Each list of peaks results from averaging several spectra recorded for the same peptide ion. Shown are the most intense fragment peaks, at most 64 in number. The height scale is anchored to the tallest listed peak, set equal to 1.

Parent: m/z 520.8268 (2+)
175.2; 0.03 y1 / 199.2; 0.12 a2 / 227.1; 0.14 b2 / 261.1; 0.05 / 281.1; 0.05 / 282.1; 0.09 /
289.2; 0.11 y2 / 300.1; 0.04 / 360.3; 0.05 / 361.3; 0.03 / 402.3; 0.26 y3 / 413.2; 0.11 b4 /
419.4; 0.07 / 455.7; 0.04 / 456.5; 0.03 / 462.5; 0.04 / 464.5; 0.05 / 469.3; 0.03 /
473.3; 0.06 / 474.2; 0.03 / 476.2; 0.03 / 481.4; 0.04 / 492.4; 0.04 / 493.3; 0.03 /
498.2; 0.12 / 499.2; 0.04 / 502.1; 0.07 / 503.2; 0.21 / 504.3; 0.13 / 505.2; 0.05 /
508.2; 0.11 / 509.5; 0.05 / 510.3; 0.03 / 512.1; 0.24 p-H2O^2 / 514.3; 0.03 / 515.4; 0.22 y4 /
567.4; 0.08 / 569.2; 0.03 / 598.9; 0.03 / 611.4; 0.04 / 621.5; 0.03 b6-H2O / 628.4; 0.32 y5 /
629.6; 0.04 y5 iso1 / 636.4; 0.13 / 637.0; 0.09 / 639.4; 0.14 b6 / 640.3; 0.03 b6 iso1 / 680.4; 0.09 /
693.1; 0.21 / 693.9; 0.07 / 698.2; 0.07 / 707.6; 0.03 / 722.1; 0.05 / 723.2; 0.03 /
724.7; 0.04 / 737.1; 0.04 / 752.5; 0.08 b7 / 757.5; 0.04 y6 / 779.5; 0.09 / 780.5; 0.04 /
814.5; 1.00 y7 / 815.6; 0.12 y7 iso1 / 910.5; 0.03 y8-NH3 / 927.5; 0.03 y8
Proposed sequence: LLGEILLNR
Estimated probability: 0.99
Chemical formula: C47H85N13O13 | Intensity explained: 53% | Source protein: Mo25-like protein (pmo25, Q9P7Q8) | Protein positions: 228-236 | Protein's organism: Schizosaccharomyces pombe

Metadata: Sample organism: Schizosaccharomyces pombe. Note that fragmentation was by CID. Expect fragment mass errors of up to 0.5 m/z.